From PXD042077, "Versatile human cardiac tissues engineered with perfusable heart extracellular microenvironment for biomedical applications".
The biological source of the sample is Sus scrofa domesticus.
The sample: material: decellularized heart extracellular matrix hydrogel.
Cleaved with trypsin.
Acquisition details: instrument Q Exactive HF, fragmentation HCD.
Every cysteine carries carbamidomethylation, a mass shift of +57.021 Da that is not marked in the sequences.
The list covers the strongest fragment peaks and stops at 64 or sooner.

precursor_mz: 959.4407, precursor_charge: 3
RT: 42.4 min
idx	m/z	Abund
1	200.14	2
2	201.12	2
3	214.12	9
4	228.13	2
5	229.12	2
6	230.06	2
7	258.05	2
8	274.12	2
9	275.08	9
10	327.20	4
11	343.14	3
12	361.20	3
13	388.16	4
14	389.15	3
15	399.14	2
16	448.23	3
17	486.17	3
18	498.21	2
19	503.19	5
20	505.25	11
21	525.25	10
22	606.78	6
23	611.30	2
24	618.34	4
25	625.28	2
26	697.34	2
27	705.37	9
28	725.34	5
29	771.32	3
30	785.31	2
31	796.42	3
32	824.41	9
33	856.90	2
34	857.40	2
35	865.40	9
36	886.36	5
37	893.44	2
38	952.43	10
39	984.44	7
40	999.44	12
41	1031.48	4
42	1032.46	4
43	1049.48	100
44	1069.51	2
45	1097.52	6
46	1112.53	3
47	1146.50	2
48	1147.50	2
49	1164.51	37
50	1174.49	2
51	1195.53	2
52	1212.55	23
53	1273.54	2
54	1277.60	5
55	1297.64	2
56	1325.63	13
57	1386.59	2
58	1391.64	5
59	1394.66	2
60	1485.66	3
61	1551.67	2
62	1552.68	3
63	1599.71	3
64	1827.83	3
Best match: NVLTCHVCLDICNIDPSCSLGSWR
Posterior probability: 99%
Could also be: none
Molecular formula: C119H190N36O39S4; Monoisotopic mass: 2875.2874 Da; Precursor error: +4.5 ppm; Explained intensity: 87%; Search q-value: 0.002
Ion assignments: internal NI-CO = 200.14; internal SL = 201.12; b2 = 214.12; internal NI = 228.13; internal LD = 229.12; internal CL = 274.12; internal CN = 275.08; b3 = 327.20; y2 = 361.20; internal ICN = 388.16; internal CLD = 389.15; internal TCH = 399.14; y3 = 448.23; internal TCHV = 498.21; internal DICN = 503.19; y4 = 505.25; y9++ = 525.25; b10++ = 606.78; y5 = 618.34; a6 = 697.34; y6 = 705.37; b6 = 725.34; b7 = 824.41; b14++ = 856.90; b14++ isotope = 857.40; y7 = 865.40; y8 = 952.43; b8 = 984.44; y9-H2O = 1031.48; y9-NH3 = 1032.46; y9 = 1049.48; b9 = 1097.52; y10-H2O = 1146.50; y10-H2O isotope = 1147.50; y10 = 1164.51; b10-NH3 = 1195.53; b10 = 1212.55; y11 = 1277.60; a11 = 1297.64; b11 = 1325.63; y12 = 1391.64; b12 = 1485.66; y13 = 1551.67; y13 isotope = 1552.68; b13 = 1599.71; b15 = 1827.83